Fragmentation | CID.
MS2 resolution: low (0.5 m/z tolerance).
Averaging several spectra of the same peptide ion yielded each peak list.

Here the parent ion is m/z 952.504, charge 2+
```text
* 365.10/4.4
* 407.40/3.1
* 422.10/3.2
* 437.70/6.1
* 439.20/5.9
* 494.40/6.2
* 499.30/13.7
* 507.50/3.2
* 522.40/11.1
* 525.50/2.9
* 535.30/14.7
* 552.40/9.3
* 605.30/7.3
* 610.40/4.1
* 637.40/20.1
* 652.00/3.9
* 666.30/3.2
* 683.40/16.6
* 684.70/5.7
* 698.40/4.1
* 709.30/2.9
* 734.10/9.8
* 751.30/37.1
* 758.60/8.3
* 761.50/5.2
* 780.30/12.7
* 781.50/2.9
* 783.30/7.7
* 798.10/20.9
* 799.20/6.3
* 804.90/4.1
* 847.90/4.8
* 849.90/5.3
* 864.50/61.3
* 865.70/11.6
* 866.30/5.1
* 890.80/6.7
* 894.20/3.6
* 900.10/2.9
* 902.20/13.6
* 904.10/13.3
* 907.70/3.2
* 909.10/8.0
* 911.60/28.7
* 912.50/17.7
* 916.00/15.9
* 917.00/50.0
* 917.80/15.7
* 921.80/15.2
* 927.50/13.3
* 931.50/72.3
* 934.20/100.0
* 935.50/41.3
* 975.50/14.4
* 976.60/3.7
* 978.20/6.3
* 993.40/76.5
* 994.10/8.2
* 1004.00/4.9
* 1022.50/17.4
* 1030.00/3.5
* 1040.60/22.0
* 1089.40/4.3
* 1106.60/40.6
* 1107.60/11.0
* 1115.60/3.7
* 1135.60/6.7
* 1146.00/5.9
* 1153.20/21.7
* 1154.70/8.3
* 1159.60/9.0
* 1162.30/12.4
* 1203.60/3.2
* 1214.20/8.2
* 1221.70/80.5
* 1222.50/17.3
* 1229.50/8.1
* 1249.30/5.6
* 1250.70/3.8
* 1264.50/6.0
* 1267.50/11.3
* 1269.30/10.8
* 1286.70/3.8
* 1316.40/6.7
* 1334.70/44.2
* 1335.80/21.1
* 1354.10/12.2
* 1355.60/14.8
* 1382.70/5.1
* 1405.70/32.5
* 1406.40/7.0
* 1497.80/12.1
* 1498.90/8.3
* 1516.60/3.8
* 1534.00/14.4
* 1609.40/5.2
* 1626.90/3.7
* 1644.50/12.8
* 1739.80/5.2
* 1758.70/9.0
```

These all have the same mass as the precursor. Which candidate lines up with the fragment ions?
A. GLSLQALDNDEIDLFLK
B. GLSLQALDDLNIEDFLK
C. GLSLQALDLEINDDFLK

GLSLQALDLEINDDFLK, labeled C. A count of matched b and y ions gives 13 for A, 13 for B and 21 for C.

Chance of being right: 0.99
Annotation: [(407.40, "y3"), (499.30, "b5"), (522.40, "y4"), (552.40, "b6-H2O"), (637.40, "y5"), (666.30, "b7-NH3"), (683.40, "b7"), (751.30, "y6"), (758.60, "y13-H2O++"), (780.30, "b8-H2O"), (864.50, "y7"), (911.60, "b9"), (912.50, "b9 isotope"), (975.50, "y8-H2O"), (993.40, "y8"), (1022.50, "b10-H2O"), (1040.60, "b10"), (1106.60, "y9"), (1107.60, "y9 isotope"), (1135.60, "b11-H2O"), (1203.60, "y10-H2O"), (1221.70, "y10"), (1222.50, "y10 isotope"), (1250.70, "b12-NH3"), (1267.50, "b12"), (1334.70, "y11"), (1335.80, "y11 isotope"), (1382.70, "b13"), (1405.70, "y12"), (1497.80, "b14"), (1498.90, "b14 isotope"), (1534.00, "y13"), (1626.90, "b15-H2O"), (1739.80, "b16-H2O")]